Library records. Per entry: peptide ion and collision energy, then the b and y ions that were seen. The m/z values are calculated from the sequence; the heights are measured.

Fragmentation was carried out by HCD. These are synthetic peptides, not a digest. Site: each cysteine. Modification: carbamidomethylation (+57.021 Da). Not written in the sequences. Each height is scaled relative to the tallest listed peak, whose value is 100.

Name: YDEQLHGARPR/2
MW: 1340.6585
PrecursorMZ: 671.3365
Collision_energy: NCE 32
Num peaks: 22
175.119 6 y1+
272.172 13 y2+
279.098 7 b2+
347.199 8 y6++
403.741 5 y7++
408.140 6 b3+
428.273 1 y3+
467.770 19 y8++
499.310 1 y4+
532.291 100 y9++
535.754 1 b9++
536.199 7 b4+
556.331 11 y5+
589.805 6 y10++
649.283 3 b5+
693.390 11 y6+
786.342 4 b6+
806.474 4 y7+
843.363 1 b7+
914.400 2 b8+
1070.501 7 b9+
1167.554 2 b10+

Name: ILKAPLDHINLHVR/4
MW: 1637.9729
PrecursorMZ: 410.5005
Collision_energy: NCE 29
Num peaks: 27
175.119 24 y1+
206.127 6 y3++
227.175 10 b2+
274.187 15 y2+
296.844 7 y7+++
319.690 1 y5++
335.186 1 y8+++
376.232 8 y6++
405.232 27 y10+++
411.246 39 y3+
426.307 5 b4+
428.911 4 y11+++
444.762 32 y7++
471.609 12 y12+++
502.275 29 y8++
509.304 4 y13+++
524.330 13 y4+
558.332 1 b10++
558.817 19 y9++
607.344 100 y10++
638.373 59 y5+
642.862 55 y11++
706.910 5 y12++
751.457 30 y6+
888.516 15 y7+
1003.543 13 y8+
1116.627 5 y9+

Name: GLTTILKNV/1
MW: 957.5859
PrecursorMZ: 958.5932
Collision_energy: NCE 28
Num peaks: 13
171.113 3 b2+
232.129 12 y2+
272.160 10 b3+
360.224 87 y3+
373.208 45 b4+
473.308 68 y4+
486.292 100 b5+
586.392 13 y5+
599.376 46 b6+
687.440 10 y6+
727.471 16 b7+
788.488 12 y7+
841.514 77 b8+

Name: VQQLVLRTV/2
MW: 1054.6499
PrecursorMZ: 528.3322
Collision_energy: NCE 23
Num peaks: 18
118.086 1 y1+
219.134 7 y2+
228.134 60 b2+
356.193 22 b3+
375.235 14 y3+
414.769 8 y7++
419.269 9 b7++
469.277 12 b4+
469.793 17 b8++
478.798 12 y8++
488.319 28 y4+
568.345 9 b5+
587.388 31 y5+
681.429 3 b6+
700.472 32 y6+
828.530 100 y7+
837.531 6 b7+
956.589 2 y8+

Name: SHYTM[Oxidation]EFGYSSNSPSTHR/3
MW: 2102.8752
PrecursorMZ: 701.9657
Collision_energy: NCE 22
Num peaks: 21
225.098 47 b2+
299.159 13 y5++
342.675 6 y6++
388.162 9 b3+
399.696 7 y7++
443.212 9 y8++
486.728 9 y9++
566.724 6 b9++
568.260 4 y10++
597.310 34 y5+
754.293 43 b13++
765.287 7 b6+
798.385 7 y7+
808.344 7 y14++
858.868 16 y15++
885.417 9 y8+
940.399 100 y16++
965.389 6 b17++
969.377 21 b8+
972.449 19 y9+
1132.440 9 b9+

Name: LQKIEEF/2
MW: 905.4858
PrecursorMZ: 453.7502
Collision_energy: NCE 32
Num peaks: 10
166.086 100 y1+
242.150 31 b2+
295.129 5 y2+
370.245 28 b3+
424.171 5 y3+
483.329 11 b4+
537.255 3 y4+
665.350 41 y5+
741.414 11 b6+
793.409 18 y6+

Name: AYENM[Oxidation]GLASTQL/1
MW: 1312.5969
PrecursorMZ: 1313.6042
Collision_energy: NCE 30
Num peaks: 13
235.108 31 b2+
260.160 35 y2+
361.208 19 y3+
364.150 19 b3+
478.193 35 b4+
625.229 86 b5+
682.250 63 b6+
689.383 14 y7+
795.334 100 b7+
836.418 17 y8+
866.371 77 b8+
953.403 17 b9+
1054.451 14 b10+

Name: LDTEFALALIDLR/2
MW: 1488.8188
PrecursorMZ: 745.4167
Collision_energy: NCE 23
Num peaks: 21
175.119 14 y1+
229.118 9 b2+
288.203 34 y2+
330.166 11 b3+
403.230 58 y3+
459.209 22 b4+
516.314 62 y4+
606.277 22 b5+
629.398 67 y5+
631.361 14 y11++
677.314 41 b6+
700.435 100 y6+
790.398 35 b7+
813.519 70 y7+
861.435 36 b8+
884.556 73 y8+
974.519 31 b9+
1031.625 56 y9+
1087.603 18 b10+
1160.667 13 y10+
1261.715 7 y11+

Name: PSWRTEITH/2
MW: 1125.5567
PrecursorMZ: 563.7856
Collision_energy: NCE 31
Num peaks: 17
156.077 100 y1+
185.092 3 b2+
257.124 20 y2+
370.208 3 y3+
379.185 4 b6++
435.727 1 b7++
471.743 3 y7++
486.251 2 b8++
515.259 4 y8++
527.273 3 b4+
600.299 2 y5+
756.400 2 y6+
757.363 15 b6+
870.447 15 b7+
942.479 3 y7+
971.495 27 b8+
1029.511 5 y8+